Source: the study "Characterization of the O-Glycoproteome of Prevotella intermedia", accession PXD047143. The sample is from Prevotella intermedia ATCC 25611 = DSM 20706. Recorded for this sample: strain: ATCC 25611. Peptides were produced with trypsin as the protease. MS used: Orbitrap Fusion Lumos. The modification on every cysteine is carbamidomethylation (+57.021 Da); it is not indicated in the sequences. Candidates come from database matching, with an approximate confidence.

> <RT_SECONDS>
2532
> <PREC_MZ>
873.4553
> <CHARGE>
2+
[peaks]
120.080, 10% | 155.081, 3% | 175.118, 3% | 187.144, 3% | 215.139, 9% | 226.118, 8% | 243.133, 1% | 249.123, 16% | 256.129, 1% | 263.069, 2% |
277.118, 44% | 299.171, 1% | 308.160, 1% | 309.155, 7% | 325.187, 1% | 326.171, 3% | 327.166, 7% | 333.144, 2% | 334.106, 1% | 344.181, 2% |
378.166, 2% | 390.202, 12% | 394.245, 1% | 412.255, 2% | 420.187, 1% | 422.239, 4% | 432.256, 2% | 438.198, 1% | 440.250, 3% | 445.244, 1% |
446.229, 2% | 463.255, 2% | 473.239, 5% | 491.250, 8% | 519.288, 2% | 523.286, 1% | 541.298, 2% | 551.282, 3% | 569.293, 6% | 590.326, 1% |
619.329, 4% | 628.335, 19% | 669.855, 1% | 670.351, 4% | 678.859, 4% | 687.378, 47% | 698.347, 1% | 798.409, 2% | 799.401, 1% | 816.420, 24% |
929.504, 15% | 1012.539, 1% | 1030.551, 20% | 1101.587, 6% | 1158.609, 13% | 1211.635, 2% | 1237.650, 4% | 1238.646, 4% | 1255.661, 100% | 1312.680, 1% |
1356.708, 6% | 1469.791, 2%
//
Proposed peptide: FELTPGATIEPASGTVR (confidence 0.99)
Elemental formula: C77H124N20O26; Precursor mass error: -2.0 ppm; Explained intensity: 92%
Identified fragments: 120.080 Imm-F | 155.081 int PG | 175.118 y(1) | 187.144 int LT-CO | 215.139 int LT | 226.118 int PGA | 243.133 int EL | 249.123 a(2) | 256.129 int TPG | 277.118 b(2) | 326.171 int ELT-H2O | 327.166 int TPGA | 344.181 int ELT | 390.202 b(3) | 432.256 y(4) | 440.250 int PGATI | 463.255 a(4) | 473.239 b(4)-H2O | 491.250 b(4) | 519.288 y(5) | 569.293 int PGATIE | 590.326 y(6) | 619.329 y(13)-H2O 2+ | 628.335 y(13) 2+ | 669.855 y(14)-H2O 2+ | 670.351 y(7)-NH3 | 678.859 y(14) 2+ | 687.378 y(7) | 698.347 b(7)-H2O | 798.409 y(8)-H2O | 799.401 b(8)-H2O | 816.420 y(8) | 929.504 y(9) | 1012.539 y(10)-H2O | 1030.551 y(10) | 1101.587 y(11) | 1158.609 y(12) | 1237.650 y(13)-H2O | 1238.646 y(13)-NH3 | 1255.661 y(13) | 1356.708 y(14) | 1469.791 y(15)